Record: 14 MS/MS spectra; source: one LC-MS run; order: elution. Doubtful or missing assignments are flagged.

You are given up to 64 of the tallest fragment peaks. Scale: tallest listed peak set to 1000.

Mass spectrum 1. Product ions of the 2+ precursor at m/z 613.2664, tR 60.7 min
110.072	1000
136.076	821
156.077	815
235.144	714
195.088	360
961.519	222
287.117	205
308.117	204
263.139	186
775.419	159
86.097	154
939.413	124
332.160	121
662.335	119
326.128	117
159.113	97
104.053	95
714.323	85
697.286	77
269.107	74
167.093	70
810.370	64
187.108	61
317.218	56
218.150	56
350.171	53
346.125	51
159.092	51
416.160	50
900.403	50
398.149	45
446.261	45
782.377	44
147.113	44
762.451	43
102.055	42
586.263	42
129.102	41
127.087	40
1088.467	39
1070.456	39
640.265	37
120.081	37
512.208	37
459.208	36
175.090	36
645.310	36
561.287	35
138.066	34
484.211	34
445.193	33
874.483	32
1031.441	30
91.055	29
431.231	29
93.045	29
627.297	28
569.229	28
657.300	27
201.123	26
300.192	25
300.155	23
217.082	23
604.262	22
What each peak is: 86.097: imm L/I, 102.055: imm E, 104.053: imm M, 110.072: imm H, 138.066: y1-H2O+, 156.077: y1+, 159.092: imm W, 167.093: a2+, 195.088: b2+, 269.107: y2-H2O+, 287.117: y2+, 300.155: GLE internal, 308.117: b3-H2O+, 326.128: b3+, 398.149: y3-H2O+, 416.160: y3+, 484.211: a4+, 512.208: b4+, 569.229: b5+, 586.263: y5+, 604.262: precursor-H2O++, 640.265: b6+, 657.300: y6+, 697.286: b7+, 714.323: y7+, 782.377: a8+, 810.370: b8+, 900.403: y8+, 939.413: b9+, 1031.441: y9+, 1070.456: b10+, 1088.467: y10+
Candidate: HGMWGAGLEMH, near certain
Theoretical neutral mass: 1224.5168 Da
Precursor error: +1.2 ppm
Stretches of unproven order: none

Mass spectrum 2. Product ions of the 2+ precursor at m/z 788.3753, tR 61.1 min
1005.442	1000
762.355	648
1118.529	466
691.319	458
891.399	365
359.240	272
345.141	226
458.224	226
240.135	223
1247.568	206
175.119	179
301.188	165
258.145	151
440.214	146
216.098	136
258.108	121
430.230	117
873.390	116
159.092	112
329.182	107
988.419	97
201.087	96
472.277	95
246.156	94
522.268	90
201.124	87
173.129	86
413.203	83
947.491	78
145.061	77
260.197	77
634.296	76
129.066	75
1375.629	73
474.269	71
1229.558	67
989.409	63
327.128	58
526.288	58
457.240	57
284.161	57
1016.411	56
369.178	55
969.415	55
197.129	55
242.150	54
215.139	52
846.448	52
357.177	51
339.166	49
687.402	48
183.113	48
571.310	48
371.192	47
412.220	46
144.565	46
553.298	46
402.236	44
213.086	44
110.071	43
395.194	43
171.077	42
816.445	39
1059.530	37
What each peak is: 129.066: GA internal, 145.061: SG internal, 173.129: a2+, 175.119: y1+, 183.113: b2-H2O+, 201.087: AQ(deam) internal, 201.124: b2+, 216.098: SGA internal, 240.135: b3-H2O+, 246.156: y2+, 258.108: GAQ(deam) internal, 258.145: b3+, 301.188: a4+, 329.182: b4+, 345.141: SGAQ(deam) internal, 357.177: Q(deam)IN internal, 359.240: y3+, 371.192: GAQ(deam)I internal, 430.230: a5+, 440.214: b5-H2O+, 457.240: y4-NH3+, 458.224: b5+, 474.269: y4+, 553.298: b6-H2O+, 571.310: b6+, 634.296: y5+, 691.319: y6+, 762.355: y7+, 873.390: y8-H2O+, 891.399: y8+, 988.419: y9-NH3+, 1005.442: y9+, 1118.529: y10+, 1229.558: y11-H2O+, 1247.568: y11+, 1375.629: y13+
Candidate: LSGAQ(deam)INEAGC(cam)DLAR, near certain
Theoretical neutral mass: 1574.7359 Da
Precursor error: +0.1 ppm
Stretches of unproven order: L1-S2

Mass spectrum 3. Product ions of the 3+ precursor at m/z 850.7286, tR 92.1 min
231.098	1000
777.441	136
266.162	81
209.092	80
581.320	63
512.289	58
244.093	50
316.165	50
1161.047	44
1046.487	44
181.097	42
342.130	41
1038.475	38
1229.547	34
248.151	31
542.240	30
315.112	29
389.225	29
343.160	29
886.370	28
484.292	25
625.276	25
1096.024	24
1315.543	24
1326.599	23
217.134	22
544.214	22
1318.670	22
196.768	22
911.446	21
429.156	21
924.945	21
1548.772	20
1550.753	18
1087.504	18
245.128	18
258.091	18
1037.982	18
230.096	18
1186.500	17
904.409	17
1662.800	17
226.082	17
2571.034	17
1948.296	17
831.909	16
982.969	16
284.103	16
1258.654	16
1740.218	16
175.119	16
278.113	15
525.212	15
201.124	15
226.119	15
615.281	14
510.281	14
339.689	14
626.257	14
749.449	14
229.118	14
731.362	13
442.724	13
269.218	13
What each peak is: 201.124: EV-CO internal, 217.134: PF-CO internal, 226.082: EN-H2O internal, 229.118: EV internal, 230.096: PC(cam)-CO internal, 231.098: y2+, 244.093: EN internal, 245.128: PF internal, 248.151: b2-H2O+, 258.091: PC(cam) internal, 266.162: b2+, 315.112: PC(cam)G internal, 316.165: PFA internal, 339.689: b6++, 342.130: y3-H2O+, 343.160: NEV internal, 389.225: b7++, 429.156: PC(cam)GN internal, 510.281: b4+, 512.289: PFAPV internal, 542.240: PC(cam)GNL internal, 544.214: ENWN internal, 581.320: b5+, 625.276: PVPC(cam)GN internal, 749.449: a7+, 777.441: b7+, 831.909: b15++, 924.945: b16++, 1037.982: b18-NH3++, 1038.475: b18-NH3++ M+1, 1046.487: b18++, 1087.504: b19-NH3++, 1096.024: b19++, 1318.670: b12+, 1548.772: b14+, 1662.800: b15+
Candidate: HKPFAPVPC(cam)GNLTENWNEVEPD, near certain
Theoretical neutral mass: 2549.1645 Da
Precursor error: -0.2 ppm
Organism: Dicentrarchus labrax
Stretches of unproven order: H1-K2, P3-F4, P8-L12, T13-E14, N17-E18, P21-D22

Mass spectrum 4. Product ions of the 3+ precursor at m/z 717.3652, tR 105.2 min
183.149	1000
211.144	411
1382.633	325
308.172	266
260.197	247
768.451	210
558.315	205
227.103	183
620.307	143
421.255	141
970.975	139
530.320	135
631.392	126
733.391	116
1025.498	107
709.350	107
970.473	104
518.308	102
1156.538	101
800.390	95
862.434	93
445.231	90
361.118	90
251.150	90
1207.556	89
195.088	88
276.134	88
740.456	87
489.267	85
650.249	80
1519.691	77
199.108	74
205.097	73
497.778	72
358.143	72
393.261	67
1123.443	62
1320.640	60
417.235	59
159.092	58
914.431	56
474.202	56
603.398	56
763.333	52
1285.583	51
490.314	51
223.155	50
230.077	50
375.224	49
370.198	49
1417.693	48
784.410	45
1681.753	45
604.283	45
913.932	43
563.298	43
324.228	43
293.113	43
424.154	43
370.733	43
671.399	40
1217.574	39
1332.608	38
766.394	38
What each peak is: 183.149: a2+, 195.088: GH internal, 199.108: PE-CO internal, 211.144: b2+, 223.155: HL-CO internal, 227.103: PE internal, 230.077: ND internal, 251.150: HL internal, 260.197: y2+, 293.113: YE internal, 308.172: IGH internal, 324.228: b3+, 358.143: PEM internal, 361.118: MND internal, 375.224: y3+, 421.255: IIGH internal, 424.154: EMY internal, 445.231: GHLH internal, 474.202: IMND internal, 489.267: y4+, 490.314: a5+, 497.778: b9++, 518.308: b5+, 563.298: b10++, 603.398: a6+, 620.307: y5+, 631.392: b6+, 650.249: PEMYE internal, 709.350: b12++, 733.391: y6+, 740.456: a7+, 763.333: PEMYEI internal, 768.451: b7+, 862.434: y7+, 913.932: y15++, 914.431: y15++ M+1, 970.473: y16++, 970.975: y16++ M+1, 1025.498: y8+, 1156.538: y9+, 1285.583: y10+, 1382.633: y11+, 1417.693: b12+, 1519.691: y12+
Candidate: PIIGHLHPEMYEIMNDIK, near certain
Theoretical neutral mass: 2149.0700 Da
Precursor error: +1.7 ppm
Stretches of unproven order: P1-I2, G4-H5, I17-K18

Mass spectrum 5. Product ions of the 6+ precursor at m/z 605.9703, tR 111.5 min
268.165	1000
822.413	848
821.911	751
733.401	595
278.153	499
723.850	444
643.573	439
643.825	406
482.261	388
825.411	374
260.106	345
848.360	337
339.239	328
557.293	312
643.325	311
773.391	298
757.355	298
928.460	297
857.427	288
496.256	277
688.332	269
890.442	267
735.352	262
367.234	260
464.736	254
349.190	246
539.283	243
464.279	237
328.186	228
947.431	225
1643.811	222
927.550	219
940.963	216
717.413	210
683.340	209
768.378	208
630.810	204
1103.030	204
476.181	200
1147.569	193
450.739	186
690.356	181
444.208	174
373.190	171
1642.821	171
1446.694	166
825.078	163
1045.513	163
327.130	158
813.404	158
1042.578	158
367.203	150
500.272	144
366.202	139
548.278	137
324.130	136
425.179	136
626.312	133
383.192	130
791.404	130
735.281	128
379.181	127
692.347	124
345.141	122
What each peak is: 260.106: C(cam)V internal, 268.165: LPG internal, 278.153: y2+, 324.130: DAH internal, 328.186: b3+, 345.141: DATG internal, 349.190: y3+, 367.234: VLPG internal, 373.190: C(cam)VL internal, 425.179: DAHT internal, 482.261: b5-H2O+, 496.256: y4+, 500.272: b5+, 539.283: b6-H2O+, 548.278: y14+++, 557.293: b6+, 630.810: y11++, 688.332: b7+, 723.850: y12++, 735.352: y19+++, 768.378: y20+++, 773.391: y13++, 813.404: y14-NH3++, 821.911: y14++, 822.413: y14++ M+1, 825.078: y22+++, 825.411: y22+++ M+1, 848.360: b8+, 857.427: y23+++, 890.442: y15++, 940.963: y16++, 947.431: b9+, 1045.513: b29+++, 1446.694: y12+, 1642.821: y14+, 1643.811: y14+ M+1
Candidate: VIDATGMC(cam)VLPGLVDAHTHPVWAGDRVHEFAMK as its M+1 isotope, near certain
Theoretical neutral mass: 3628.7741 Da
Organism: Dicentrarchus labrax
Stretches of unproven order: V1-D3, A4-T5, G12-L13, D15-H17, A23-E29, M32-K33

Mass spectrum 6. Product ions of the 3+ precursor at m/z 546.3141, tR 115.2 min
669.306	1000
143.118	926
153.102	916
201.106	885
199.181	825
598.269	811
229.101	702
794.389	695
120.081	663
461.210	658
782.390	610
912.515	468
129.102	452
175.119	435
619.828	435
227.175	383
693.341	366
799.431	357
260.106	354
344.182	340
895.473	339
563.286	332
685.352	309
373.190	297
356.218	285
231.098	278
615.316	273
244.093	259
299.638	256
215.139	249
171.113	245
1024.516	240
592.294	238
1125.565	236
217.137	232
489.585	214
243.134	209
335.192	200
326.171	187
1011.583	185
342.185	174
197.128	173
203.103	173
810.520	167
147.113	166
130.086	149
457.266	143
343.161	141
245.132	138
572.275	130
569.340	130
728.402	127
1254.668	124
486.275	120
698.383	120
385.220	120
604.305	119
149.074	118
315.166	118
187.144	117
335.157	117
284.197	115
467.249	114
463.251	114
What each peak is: 129.102: y1-H2O+, 130.086: y1-NH3+, 147.113: y1+, 199.181: a2+, 227.175: b2+, 284.197: b3+, 385.220: y3+, 569.340: y5+, 698.383: y6+, 799.431: y7+, 912.515: y8+, 1011.583: y9+, 1254.668: y12+
Candidate: LLGVN(deam)GAVLTEALTHK, very likely
Theoretical neutral mass: 1635.9196 Da
Precursor error: +0.5 ppm
Organism: Dicentrarchus labrax
Stretches of unproven order: N5-A7, A12-L13, T14-H15

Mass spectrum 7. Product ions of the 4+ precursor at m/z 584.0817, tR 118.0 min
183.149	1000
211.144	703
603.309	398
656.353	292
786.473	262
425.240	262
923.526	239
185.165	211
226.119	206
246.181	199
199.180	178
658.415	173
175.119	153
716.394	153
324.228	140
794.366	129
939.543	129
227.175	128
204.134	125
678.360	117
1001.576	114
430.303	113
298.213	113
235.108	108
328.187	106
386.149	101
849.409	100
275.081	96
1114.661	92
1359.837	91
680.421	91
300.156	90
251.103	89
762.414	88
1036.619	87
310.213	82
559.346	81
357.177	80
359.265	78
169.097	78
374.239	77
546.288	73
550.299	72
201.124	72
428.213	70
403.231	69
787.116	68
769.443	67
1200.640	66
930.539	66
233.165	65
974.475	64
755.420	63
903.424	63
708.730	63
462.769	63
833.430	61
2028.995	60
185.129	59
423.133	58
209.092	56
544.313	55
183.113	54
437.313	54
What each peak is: 183.149: a2+, 185.129: AL internal, 199.180: IL-CO internal, 211.144: b2+, 227.175: IL internal, 246.181: y2+, 275.081: C(cam)N internal, 300.156: VEA internal, 310.213: b3+, 324.228: PIL internal, 328.187: LVD internal, 357.177: QVE internal, 359.265: y3+, 423.133: DFC(cam) internal, 425.240: b4+, 428.213: QVEA internal, 430.303: y4+, 437.313: PILL internal, 559.346: y5+, 658.415: y6+, 680.421: y12++, 769.443: y7-NH3+, 786.473: y7+, 923.526: y8+, 974.475: b8+, 1036.619: y9+, 1359.837: y12+
Candidate: PLVDFC(cam)NKPILLHQVEALVK, near certain
Theoretical neutral mass: 2332.2977 Da
Precursor error: -0.0 ppm
Organism: Dicentrarchus labrax
Stretches of unproven order: P1-L2, F5-K8, P9-L11, V19-K20

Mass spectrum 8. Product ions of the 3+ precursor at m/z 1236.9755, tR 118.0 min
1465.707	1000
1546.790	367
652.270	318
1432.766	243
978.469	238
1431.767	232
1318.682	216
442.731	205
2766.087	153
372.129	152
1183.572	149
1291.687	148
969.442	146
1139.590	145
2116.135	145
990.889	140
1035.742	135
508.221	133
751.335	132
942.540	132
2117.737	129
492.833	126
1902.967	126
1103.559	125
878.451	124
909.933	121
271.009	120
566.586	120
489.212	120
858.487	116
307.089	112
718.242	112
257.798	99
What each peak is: 508.221: y5+, 652.270: y7+, 751.335: y8+, 969.442: y10+, 978.469: b8+, 1139.590: y23++, 1183.572: y12+, 1318.682: b11+, 1431.767: b12+, 1432.766: b12+ M+1, 1465.707: y15+, 1546.790: b13+, 2116.135: b19+
Candidate: FTYPTRPDIQVLN(deam)GLNVSVKPGQTLAFVGSSGC(cam)GK, very likely
Theoretical neutral mass: 3707.8981 Da
Precursor error: +1.8 ppm
Stretches of unproven order: F1-D8, I9-V11, G14-V19, P21-Q23, T24-L25, A26-F27, G29-S30, S31-K35

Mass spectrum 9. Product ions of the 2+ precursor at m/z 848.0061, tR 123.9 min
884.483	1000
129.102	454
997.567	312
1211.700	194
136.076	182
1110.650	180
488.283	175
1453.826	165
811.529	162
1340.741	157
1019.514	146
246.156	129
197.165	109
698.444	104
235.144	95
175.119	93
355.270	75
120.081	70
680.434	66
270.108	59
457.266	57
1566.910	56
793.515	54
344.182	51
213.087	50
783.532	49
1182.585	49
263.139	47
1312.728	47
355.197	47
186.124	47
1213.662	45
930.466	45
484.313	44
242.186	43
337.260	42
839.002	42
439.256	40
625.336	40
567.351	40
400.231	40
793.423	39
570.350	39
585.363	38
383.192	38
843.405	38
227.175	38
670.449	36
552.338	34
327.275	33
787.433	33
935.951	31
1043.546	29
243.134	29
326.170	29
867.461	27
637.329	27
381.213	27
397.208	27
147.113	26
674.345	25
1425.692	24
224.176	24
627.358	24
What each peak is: 175.119: y1+, 224.176: b2-H2O+, 227.175: LL internal, 242.186: b2+, 243.134: LE internal, 246.156: y2+, 326.170: LET-H2O internal, 327.275: a3+, 337.260: b3-H2O+, 344.182: LET internal, 355.270: b3+, 397.208: PLAD internal, 457.266: LLET internal, 484.313: b4+, 488.283: y4+, 567.351: b5-H2O+, 585.363: b5+, 670.449: a6+, 674.345: y6+, 680.434: b6-H2O+, 698.444: b6+, 783.532: a7+, 787.433: y7+, 793.515: b7-H2O+, 811.529: b7+, 839.002: precursor-H2O++, 867.461: y8-NH3+, 884.483: y8+, 997.567: y9+, 1110.650: y10+, 1211.700: y11+, 1340.741: y12+, 1453.826: y13+, 1566.910: y14+
Candidate: KLLETLLPLADLEAR, likely

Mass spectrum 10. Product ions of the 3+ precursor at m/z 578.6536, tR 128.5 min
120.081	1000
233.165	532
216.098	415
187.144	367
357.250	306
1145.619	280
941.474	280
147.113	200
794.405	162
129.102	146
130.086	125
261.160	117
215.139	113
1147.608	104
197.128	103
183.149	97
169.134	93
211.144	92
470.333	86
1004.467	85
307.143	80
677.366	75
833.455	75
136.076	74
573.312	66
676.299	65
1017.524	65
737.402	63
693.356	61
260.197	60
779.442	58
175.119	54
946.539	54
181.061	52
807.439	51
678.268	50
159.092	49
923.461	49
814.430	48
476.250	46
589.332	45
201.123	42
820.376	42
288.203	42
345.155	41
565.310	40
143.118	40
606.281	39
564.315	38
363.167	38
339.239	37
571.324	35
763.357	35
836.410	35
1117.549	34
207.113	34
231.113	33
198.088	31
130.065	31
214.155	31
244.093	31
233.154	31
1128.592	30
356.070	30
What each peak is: 120.081: imm F, 129.102: y1-H2O+, 130.086: y1-NH3+, 147.113: y1+, 169.134: PV-CO internal, 183.149: IP-CO internal, 197.128: PV internal, 198.088: SQ-H2O internal, 211.144: IP internal, 216.098: SQ internal, 233.165: a2+, 260.197: y2+, 261.160: b2+, 339.239: y3-H2O+, 345.155: FSQ-H2O internal, 357.250: y3+, 363.167: FSQ internal, 470.333: y4+, 476.250: b4+, 571.324: b5-H2O+, 573.312: y10++, 589.332: b5+, 737.402: y13++, 836.410: y7+, 1128.592: y10-NH3+, 1145.619: y10+
Candidate: LFSQIPVINDDLPLK with a sodium ion in place of a proton (+21.982 Da) (unlocalised), very likely
Organism: Dicentrarchus labrax

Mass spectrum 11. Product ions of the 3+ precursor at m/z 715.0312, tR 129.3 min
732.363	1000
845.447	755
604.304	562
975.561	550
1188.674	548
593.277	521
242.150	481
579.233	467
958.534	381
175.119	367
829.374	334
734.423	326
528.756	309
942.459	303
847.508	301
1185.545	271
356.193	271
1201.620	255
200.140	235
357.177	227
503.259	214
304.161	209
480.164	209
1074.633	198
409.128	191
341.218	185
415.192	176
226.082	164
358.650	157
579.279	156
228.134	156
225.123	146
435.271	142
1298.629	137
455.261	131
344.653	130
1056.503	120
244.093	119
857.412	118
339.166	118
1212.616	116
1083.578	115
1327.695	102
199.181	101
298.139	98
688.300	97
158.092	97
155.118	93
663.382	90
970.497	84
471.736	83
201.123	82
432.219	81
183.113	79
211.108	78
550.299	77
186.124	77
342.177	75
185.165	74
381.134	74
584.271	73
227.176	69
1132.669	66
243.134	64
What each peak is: 158.092: y1-NH3+, 175.119: y1+, 199.181: LI-CO internal, 200.140: IN-CO internal, 225.123: EL-H2O internal, 226.082: NE-H2O internal, 227.176: LI internal, 228.134: IN internal, 242.150: IQ internal, 243.134: EL internal, 244.093: NE internal, 304.161: y2+, 339.166: INE-H2O internal, 341.218: LIN internal, 357.177: INE internal, 358.650: b6++, 381.134: a3+, 409.128: b3+, 415.192: b7++, 432.219: y3+, 471.736: b8++, 480.164: b4+, 503.259: y4+, 528.756: b9++, 579.233: b5+, 584.271: b10-H2O++, 593.277: b10++, 604.304: y5+, 732.363: y6+, 829.374: b7+, 845.447: y7+, 942.459: b8+, 958.534: y8+, 1056.503: b9+, 1185.545: b10+, 1201.620: y10+, 1298.629: b11+
Candidate: C(cam)Q(-nh3)HAVHLINELIQTAQER, likely

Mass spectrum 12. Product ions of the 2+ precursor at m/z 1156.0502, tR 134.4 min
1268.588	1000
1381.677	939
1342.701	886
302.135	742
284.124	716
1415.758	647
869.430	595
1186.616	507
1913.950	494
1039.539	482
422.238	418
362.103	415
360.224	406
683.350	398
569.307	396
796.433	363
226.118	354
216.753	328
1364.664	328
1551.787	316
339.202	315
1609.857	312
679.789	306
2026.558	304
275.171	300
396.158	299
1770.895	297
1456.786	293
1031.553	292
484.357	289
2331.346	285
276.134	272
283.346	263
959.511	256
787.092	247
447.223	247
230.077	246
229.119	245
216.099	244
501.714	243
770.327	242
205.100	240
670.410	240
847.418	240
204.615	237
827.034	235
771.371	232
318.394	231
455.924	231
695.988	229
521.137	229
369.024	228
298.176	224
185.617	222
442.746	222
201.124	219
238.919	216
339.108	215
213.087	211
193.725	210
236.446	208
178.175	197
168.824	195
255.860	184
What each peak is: 275.171: y2+, 284.124: b3-H2O+, 302.135: b3+, 422.238: y3+, 569.307: y4+, 683.350: y5+, 796.433: y6+, 1268.588: y10+, 1381.677: y11+, 1551.787: y13+
Candidate: VSDLDNDGILNDNELNFFQK as its M+1 isotope, near certain
Theoretical neutral mass: 2309.0812 Da
Organism: Dicentrarchus labrax
Stretches of unproven order: V1-D3, L4-D7, G8-I9, N11-E14, Q19-K20

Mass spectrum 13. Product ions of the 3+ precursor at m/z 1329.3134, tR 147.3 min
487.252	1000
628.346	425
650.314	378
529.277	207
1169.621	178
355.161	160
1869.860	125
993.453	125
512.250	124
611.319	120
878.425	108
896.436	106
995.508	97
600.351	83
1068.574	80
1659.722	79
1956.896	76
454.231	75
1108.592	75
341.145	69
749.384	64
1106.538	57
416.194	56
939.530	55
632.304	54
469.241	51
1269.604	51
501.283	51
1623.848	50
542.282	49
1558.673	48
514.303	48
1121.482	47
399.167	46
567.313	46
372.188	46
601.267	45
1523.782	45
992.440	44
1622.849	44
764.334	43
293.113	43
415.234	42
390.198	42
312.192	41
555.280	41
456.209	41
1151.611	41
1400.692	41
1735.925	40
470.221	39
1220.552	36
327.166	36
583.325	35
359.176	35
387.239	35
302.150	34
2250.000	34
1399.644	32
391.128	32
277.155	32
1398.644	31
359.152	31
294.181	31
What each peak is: 277.155: IY internal, 293.113: YE internal, 294.181: PTL-H2O internal, 302.150: PFG internal, 312.192: PTL internal, 327.166: TPAG internal, 341.145: PEN internal, 355.161: PAGE internal, 359.176: b3+, 372.188: y3-H2O+, 390.198: y3+, 391.128: TC(cam)E internal, 399.167: b4-NH3+, 415.234: PFGL internal, 416.194: b4+, 454.231: PAGEV internal, 469.241: y4-H2O+, 470.221: y4-NH3+, 487.252: y4+, 501.283: a5+, 512.250: b5-NH3+, 514.303: PFGLV internal, 529.277: b5+, 542.282: PTLET internal, 567.313: PAGEVI internal, 600.351: a6+, 601.267: PITC(cam)E internal, 611.319: b6-NH3+, 628.346: b6+, 632.304: y5-H2O+, 650.314: y5+, 749.384: y6+, 764.334: PITC(cam)EY internal, 878.425: y7+, 939.530: b9+, 993.453: y8+, 1068.574: b10+, 1106.538: y9+, 1151.611: b11-H2O+, 1169.621: b11+, 1269.604: y10+, 1398.644: y11+, 1399.644: y24-NH3++, 1523.782: b15+, 1558.673: y12+, 1622.849: b16+, 1623.848: b16+ M+1, 1659.722: y13+, 1735.925: b17+, 1869.860: y15+, 1956.896: y16+
Candidate: NPFGLVPTLETPAGEVIYESPITC(cam)EYLDEVYPENK as its M+2 isotope, near certain
Theoretical neutral mass: 3982.9074 Da
Organism: Dicentrarchus labrax
Stretches of unproven order: N1-F3, P7-L9, P12-E15, Y18-E19, P21-I22, E33-K35

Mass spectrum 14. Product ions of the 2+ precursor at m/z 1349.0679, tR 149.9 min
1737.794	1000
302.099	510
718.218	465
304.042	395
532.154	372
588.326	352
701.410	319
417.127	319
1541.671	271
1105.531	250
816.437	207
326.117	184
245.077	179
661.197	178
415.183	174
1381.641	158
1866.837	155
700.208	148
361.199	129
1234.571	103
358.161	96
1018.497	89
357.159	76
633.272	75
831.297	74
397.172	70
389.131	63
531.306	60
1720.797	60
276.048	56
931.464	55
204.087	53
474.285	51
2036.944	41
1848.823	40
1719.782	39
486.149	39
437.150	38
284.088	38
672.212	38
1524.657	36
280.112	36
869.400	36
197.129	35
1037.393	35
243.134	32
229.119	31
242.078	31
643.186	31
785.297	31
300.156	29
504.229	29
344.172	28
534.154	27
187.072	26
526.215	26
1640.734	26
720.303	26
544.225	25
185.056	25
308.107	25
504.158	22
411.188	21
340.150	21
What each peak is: 187.072: EG internal, 197.129: PV internal, 229.119: LD internal, 243.134: LE internal, 245.077: DE internal, 276.048: a2+, 280.112: C(cam)F-CO internal, 284.088: DEG-H2O internal, 300.156: EGL internal, 302.099: DEG internal, 304.042: b2+, 308.107: C(cam)F internal, 340.150: LDE-H2O internal, 344.172: y2-NH3+, 357.159: PVC(cam) internal, 358.161: LDE internal, 361.199: y2+, 389.131: a3+, 415.183: LDEG internal, 417.127: b3+, 437.150: C(cam)FE internal, 474.285: y3+, 504.158: a4+, 504.229: PVC(cam)F internal, 531.306: y4+, 532.154: b4+, 588.326: y5+, 633.272: PVC(cam)FE internal, 643.186: b5-H2O+, 661.197: b5+, 700.208: b6-H2O+, 701.410: y6+, 718.218: b6+, 720.303: PVC(cam)FES internal, 816.437: y7+, 831.297: b7+, 869.400: y15++, 931.464: y8+, 1018.497: y9+, 1105.531: y10+, 1234.571: y11+, 1381.641: y12+, 1524.657: y13-NH3+, 1541.671: y13+, 1640.734: y14+, 1719.782: y15-H2O+, 1720.797: y15-H2O+ M+1, 1737.794: y15+, 1848.823: y16-H2O+, 1866.837: y16+, 2036.944: y18+
Candidate: C(pyrocam)C(cam)LDEGLEPVC(cam)FESSDDIGGLWR, very likely
Theoretical neutral mass: 2696.1193 Da
Precursor error: +0.7 ppm
Stretches of unproven order: C1-C2, W22-R23

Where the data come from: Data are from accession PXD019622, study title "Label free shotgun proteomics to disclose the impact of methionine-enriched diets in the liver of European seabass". Sample from Dicentrarchus labrax. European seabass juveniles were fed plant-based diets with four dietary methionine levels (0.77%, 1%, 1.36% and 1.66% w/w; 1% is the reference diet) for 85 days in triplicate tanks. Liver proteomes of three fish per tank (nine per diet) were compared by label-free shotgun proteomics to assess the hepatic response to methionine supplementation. Proteolytic enzyme: trypsin. MS instrument: Q Exactive.